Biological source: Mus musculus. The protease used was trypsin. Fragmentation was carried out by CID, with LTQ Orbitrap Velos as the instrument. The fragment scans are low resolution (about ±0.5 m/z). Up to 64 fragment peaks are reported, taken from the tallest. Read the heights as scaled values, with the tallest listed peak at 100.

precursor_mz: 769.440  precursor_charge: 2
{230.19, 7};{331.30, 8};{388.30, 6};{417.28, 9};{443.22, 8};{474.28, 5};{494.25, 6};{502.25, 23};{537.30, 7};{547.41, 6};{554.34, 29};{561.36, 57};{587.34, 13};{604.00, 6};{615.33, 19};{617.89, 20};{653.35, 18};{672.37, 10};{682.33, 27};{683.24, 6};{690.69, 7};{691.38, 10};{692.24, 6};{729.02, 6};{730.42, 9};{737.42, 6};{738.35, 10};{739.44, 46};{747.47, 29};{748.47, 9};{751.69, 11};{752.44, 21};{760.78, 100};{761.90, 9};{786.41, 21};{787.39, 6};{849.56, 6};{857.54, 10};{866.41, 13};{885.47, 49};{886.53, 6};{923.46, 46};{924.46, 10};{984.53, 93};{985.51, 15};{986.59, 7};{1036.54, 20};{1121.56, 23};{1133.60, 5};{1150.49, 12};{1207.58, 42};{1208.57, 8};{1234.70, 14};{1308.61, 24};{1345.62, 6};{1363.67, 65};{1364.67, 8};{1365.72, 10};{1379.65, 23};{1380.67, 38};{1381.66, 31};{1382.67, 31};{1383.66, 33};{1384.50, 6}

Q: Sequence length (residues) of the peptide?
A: It has 12 residues.

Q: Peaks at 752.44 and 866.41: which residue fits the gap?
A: It works out to 113.97, which fits asparagine (N) (residue mass 114.04).

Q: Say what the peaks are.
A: {"417.28": "y3 +IER", "554.34": "y4 +H", "653.35": "y5 +V", "752.44": "y6 +V", "866.41": "y7 +N", "923.46": "y8 +G", "1036.54": "y9 +L", "1150.49": "y10 +N", "1207.58": "y11 +G", "331.30": "b1 +[+229.1629]-T", "388.30": "b2 +G", "502.25": "b3 +N", "615.33": "b4 +L", "672.37": "b5 +G", "786.41": "b6 +N", "885.47": "b7 +V", "984.53": "b8 +V", "1121.56": "b9 +H", "561.36": "b9^2+", "1234.70": "b10 +I", "617.89": "b10^2+", "1363.67": "b11 +E", "682.33": "b11^2+", "537.30": "y4-NH3", "849.56": "y7-NH3", "1133.60": "y10-NH3", "1345.62": "b11-H2O", "474.28": "a3", "587.34": "a4", "760.78": "parent-H2O^2+", "787.39": "b6 M+1", "886.53": "b7 M+1", "924.46": "y8 M+1", "985.51": "b8 M+1", "1208.57": "y11 M+1", "1364.67": "b11 M+1"}

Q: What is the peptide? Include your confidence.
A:
1. [+229.1629]-TGNLGNVVHIER: 99%

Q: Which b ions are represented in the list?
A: b1, b2, b3, b4, b5, b6, b7, b8, b9, b10 and b11.